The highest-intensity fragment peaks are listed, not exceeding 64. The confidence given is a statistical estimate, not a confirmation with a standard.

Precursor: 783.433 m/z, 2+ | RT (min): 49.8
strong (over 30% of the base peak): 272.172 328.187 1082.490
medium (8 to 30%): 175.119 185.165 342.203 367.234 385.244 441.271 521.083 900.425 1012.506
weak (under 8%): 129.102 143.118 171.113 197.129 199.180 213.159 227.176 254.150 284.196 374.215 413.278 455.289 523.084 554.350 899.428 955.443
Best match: VIDLILAEQPSDPR (99%)
Modifications: none; Monoisotopic mass: 1564.8461 Da; Matched intensity: 62%; Backbone bonds with an ion: 7 of 13; Protein match: Conserved hypothetical membrane protein (CCNA_03059, A0A0H3CBA6); Protein positions: 28-41; Precursor neutral mass: 1564.851 Da
Annotated peaks:
175.119: y1
185.165: a2
199.180: LI-CO internal
213.159: b2
227.176: LI internal
272.172: y2
328.187: b3
342.203: IDL internal
413.278: a4
441.271: b4
455.289: IDLI internal
554.350: b5
899.428: y8
1012.506: y9

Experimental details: Taxon: Caulobacter vibrioides. Sample conditions: strain: NA1000 derivative; material: cells; extract: anti-FLAG co-immunoprecipitation after formaldehyde crosslinking. Protease used: trypsin. The instrument was Q Exactive Plus, and the fragmentation method was HCD.